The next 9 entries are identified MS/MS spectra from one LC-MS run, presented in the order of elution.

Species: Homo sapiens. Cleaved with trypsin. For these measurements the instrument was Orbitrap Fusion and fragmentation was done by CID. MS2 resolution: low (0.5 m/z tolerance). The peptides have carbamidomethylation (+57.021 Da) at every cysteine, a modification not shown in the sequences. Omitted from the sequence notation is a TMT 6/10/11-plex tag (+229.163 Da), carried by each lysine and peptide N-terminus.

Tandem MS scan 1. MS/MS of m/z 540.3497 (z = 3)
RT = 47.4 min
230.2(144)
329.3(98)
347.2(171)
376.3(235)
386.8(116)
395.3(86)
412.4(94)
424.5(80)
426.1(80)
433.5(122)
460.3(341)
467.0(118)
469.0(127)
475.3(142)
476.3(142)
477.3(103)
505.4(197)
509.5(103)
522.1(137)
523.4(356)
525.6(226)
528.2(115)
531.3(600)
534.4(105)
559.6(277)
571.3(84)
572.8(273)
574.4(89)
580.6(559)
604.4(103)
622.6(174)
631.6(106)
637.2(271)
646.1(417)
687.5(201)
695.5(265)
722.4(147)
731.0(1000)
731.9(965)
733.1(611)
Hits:
* VTEKEVVK [fairly high]
Precursor error: -0.1 ppm
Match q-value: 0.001
Precursor neutral mass: 1618.027 Da
Order not fixed by the main ion series: T2-E5
Fragment matches:
- 531.3: a3 or y5²⁺
- 646.1: y7²⁺
- 523.4: b5²⁺
- 572.8: b6²⁺
- 376.3: y1
- 622.6: b7²⁺
- 475.3: y2
- 329.3: b1
- 574.4: y3

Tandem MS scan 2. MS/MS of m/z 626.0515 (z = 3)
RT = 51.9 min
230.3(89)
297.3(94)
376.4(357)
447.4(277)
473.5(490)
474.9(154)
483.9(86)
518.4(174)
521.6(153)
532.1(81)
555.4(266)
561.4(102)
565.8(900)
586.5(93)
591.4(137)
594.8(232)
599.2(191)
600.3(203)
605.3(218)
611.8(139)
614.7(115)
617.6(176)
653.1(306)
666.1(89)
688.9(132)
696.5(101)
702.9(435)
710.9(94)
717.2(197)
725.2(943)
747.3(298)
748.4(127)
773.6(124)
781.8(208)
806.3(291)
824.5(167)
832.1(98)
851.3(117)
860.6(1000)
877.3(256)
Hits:
* TTISDKEAVPK [fairly high]
Precursor error: +2.2 ppm
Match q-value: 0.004
Precursor neutral mass: 1875.133 Da
Order not fixed by the main ion series: T2-D5, K6-E7
Fragment matches:
- 565.8: y6²⁺
- 473.5: y2
- 702.9: b9²⁺
- 376.4: y1
- 653.1: b8²⁺
- 747.3: b5
- 617.6: b7²⁺
- 748.4: b5 iso1
- 773.6: y10²⁺

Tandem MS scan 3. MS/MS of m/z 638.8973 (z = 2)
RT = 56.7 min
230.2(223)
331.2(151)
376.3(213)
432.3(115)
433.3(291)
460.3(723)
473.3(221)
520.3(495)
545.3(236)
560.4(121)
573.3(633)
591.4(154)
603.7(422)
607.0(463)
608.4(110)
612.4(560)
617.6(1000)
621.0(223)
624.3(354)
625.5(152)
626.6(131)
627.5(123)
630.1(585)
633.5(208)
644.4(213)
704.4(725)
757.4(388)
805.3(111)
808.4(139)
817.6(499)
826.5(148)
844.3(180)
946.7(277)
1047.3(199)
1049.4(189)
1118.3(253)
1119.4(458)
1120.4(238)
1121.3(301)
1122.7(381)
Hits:
* TEIALSGK [high]
Precursor error: -0.3 ppm
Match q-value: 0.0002
Precursor neutral mass: 1275.780 Da
Order not fixed by the main ion series: none
Fragment matches:
- 704.4: y5
- 460.3: b2
- 573.3: b3
- 630.1: precursor-H2O²⁺
- 817.6: y6
- 520.3: y3
- 757.4: b5
- 433.3: y2
- 946.7: y7
- 545.3: a3
- 644.4: b4
- 376.3: y1
- 633.5: y4
- 331.2: b1
- 826.5: b6-H2O
- 432.3: a2

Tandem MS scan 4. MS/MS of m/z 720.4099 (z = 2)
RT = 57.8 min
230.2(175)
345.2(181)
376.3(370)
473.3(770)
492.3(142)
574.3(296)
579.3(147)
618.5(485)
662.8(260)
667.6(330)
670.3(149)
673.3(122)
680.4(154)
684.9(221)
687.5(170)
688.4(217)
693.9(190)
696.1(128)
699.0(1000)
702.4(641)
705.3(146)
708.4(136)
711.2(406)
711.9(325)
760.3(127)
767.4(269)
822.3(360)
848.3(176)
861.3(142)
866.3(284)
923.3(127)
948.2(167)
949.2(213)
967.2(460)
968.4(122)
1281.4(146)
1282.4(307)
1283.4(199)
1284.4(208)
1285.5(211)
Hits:
* DFSTSVTPK [high]
Precursor error: -1.5 ppm
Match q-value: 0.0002
Precursor neutral mass: 1438.805 Da
Order not fixed by the main ion series: none
Fragment matches:
- 473.3: y2
- 711.2: precursor-H2O²⁺
- 376.3: y1
- 574.3: y3
- 866.3: b6
- 767.4: b5
- 345.2: b1
- 848.3: b6-H2O
- 680.4: b4
- 579.3: b3
- 492.3: b2
- 861.3: y6
- 760.3: y5
- 673.3: y4

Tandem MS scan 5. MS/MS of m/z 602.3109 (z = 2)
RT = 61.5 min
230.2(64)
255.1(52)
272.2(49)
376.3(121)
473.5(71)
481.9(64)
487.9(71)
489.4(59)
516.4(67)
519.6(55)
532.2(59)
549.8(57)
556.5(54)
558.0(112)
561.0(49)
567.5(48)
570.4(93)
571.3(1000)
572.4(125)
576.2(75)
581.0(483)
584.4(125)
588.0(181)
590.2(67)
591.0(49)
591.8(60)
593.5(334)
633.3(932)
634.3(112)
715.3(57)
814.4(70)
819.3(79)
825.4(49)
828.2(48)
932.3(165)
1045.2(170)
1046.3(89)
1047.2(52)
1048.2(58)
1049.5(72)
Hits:
* CAGDWLPR [high]
Precursor error: +0.3 ppm
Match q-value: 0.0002
Precursor neutral mass: 1202.607 Da
Order not fixed by the main ion series: A2-D4, P7-R8
Fragment matches:
- 571.3: y4
- 633.3: b4
- 593.5: precursor-H2O²⁺
- 932.3: b6
- 572.4: y4 iso1
- 634.3: b4 iso1
- 819.3: b5
- 814.4: y7
- 255.1: y2-NH3
- 272.2: y2

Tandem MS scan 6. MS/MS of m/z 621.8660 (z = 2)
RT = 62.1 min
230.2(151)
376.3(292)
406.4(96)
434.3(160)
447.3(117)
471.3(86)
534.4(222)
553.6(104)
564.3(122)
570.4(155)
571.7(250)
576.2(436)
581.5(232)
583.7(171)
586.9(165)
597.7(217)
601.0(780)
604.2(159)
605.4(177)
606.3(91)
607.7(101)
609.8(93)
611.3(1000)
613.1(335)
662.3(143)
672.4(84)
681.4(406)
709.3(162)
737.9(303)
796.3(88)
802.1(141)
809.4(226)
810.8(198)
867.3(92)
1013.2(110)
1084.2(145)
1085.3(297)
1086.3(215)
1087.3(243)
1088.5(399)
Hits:
* GFFQSAK [high]
Precursor error: +0.0 ppm
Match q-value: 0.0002
Precursor neutral mass: 1241.717 Da
Order not fixed by the main ion series: G1-F2
Fragment matches:
- 613.1: precursor-H2O²⁺
- 376.3: y1
- 581.5: b3
- 809.4: y5
- 534.4: y3
- 709.3: b4
- 434.3: b2
- 662.3: y4
- 447.3: y2
- 406.4: a2
- 796.3: b5

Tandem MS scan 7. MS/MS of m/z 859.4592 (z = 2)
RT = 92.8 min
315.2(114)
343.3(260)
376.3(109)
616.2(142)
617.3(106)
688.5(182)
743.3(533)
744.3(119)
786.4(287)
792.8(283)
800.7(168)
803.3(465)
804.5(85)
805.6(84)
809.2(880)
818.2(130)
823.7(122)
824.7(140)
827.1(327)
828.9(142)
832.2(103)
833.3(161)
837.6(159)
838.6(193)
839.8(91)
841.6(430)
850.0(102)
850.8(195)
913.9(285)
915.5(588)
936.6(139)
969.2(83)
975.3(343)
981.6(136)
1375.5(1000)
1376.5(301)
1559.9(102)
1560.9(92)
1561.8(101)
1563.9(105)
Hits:
* LPFTDGDAQQLQR [fairly high]
Precursor error: +2.4 ppm
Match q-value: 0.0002
Precursor neutral mass: 1716.904 Da
Order not fixed by the main ion series: P2-D5, G6-D7, A8-R13
Fragment matches:
- 1375.5: y12
- 915.5: y8
- 743.3: y6
- 803.3: b5
- 975.3: b7
- 1376.5: y12 iso1
- 343.3: b1
- 688.5: b4 or y12²⁺
- 744.3: y6 iso1
- 315.2: a1
- 804.5: b5 iso1

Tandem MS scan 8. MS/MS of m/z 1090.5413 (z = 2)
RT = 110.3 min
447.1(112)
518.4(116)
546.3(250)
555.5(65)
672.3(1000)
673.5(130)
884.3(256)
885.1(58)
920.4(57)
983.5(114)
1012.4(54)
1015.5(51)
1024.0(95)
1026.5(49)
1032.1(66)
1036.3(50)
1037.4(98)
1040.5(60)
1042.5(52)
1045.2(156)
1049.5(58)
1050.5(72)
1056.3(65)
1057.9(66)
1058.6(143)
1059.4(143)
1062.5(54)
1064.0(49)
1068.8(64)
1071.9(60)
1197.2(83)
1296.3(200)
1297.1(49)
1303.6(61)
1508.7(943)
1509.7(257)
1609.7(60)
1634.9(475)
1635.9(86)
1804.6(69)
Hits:
* CGVPFSCCVPDPAQK [high]
Precursor error: +2.3 ppm
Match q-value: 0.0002
Precursor neutral mass: 2179.068 Da
Order not fixed by the main ion series: C1-G2, P4-S6, P10-D11, P12-Q14
Fragment matches:
- 672.3: y4
- 1508.7: b11
- 1634.9: y12
- 1509.7: b11 iso1
- 884.3: y6
- 546.3: b3
- 1296.3: b9
- 673.5: y4 iso1
- 518.4: a3
- 983.5: y7
- 447.1: b2
- 1037.4: b7
- 1635.9: y12 iso1
- 1197.2: b8
- 1804.6: b14
- 1303.6: y9
- 885.1: y6 iso1

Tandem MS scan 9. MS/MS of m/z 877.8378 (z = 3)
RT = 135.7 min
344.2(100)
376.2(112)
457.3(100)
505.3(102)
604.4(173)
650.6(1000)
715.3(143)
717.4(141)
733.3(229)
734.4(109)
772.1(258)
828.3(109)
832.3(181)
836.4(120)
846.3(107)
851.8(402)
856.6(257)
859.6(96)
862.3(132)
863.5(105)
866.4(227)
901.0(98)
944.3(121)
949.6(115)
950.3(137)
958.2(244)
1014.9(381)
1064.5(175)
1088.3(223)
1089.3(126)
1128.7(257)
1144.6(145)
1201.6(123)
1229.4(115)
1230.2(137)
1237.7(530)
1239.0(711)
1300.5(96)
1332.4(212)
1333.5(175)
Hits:
* NLFEVQENEPQKLVEK [high]
Precursor error: +1.1 ppm
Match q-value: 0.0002
Precursor neutral mass: 2630.492 Da
Order not fixed by the main ion series: F3-E4, N8-E9, P10-K12, L13-V14
Fragment matches:
- 650.6: y7²⁺
- 1014.9: y13²⁺ or b13²⁺
- 772.1: y9²⁺
- 1128.7: b15²⁺
- 958.2: b12²⁺
- 733.3: b4
- 1088.3: y14²⁺
- 1332.4: b9
- 832.3: b5
- 1064.5: b14²⁺
- 1333.5: b9 iso1
- 604.4: y3 or b3
- 1144.6: y15²⁺
- 717.4: y4
- 950.3: y12²⁺
- 836.4: y10²⁺
- 376.2: y1
- 734.4: b4 iso1
- 505.3: y2
- 344.2: b1
- 457.3: b2
- 901.0: y11²⁺